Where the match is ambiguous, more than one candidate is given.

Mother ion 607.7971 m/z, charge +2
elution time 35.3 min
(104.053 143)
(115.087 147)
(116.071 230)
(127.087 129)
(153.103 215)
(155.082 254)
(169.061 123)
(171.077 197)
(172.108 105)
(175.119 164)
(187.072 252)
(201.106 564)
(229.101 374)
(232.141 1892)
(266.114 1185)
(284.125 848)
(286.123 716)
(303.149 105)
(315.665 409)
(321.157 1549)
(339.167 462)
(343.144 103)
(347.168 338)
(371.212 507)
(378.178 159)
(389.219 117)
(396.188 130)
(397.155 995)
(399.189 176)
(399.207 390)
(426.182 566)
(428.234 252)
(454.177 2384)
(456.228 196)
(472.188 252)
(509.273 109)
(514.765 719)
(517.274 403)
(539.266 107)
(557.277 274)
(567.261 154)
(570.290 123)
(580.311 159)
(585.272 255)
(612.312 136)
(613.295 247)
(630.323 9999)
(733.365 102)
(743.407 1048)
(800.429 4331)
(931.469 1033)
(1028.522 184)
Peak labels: imm. M (104.053); int GP-CO (127.087); int GP (155.082); b2-H2O (169.061); int P[Oxidation]G (171.077); y1 (175.119); b2 (187.072); int PM-CO (201.106); int PM (229.101); y2 (232.141); b3-H2O (266.114); b3 (284.125); int GPM (286.123); y6++ (315.665); int GPMG (343.144); y3 (347.168); b4-H2O (397.155); int P[Oxidation]GID (399.189); int PMGL (399.207); b5-H2O (454.177); b5 (472.188); y10++ (514.765); y5 (517.274); a6 (557.277); b6-H2O (567.261); b6 (585.272); y6-H2O (612.312); y6-NH3 (613.295); y6 (630.323); y7 (743.407); y8 (800.429); y9 (931.469); y10 (1028.522)
Suggested sequence: EGPMGLP[Oxidation]GIDGR
Est. probability: 0.99
Theoretical neutral mass: 1213.5761 Da | Error: +2.9 ppm | Explained intensity: 85% | Neutral mass: 1213.580 Da

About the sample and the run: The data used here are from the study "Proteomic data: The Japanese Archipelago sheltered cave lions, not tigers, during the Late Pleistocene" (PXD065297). Experimental condition: organism: Panthera tigris; material: bone; setting: modern museum specimen; extract: ammonium bicarbonate extraction, trypsin digestion. Peptides were produced with trypsin as the protease. MS2 spectra: HCD, acquired on Orbitrap Exploris 480.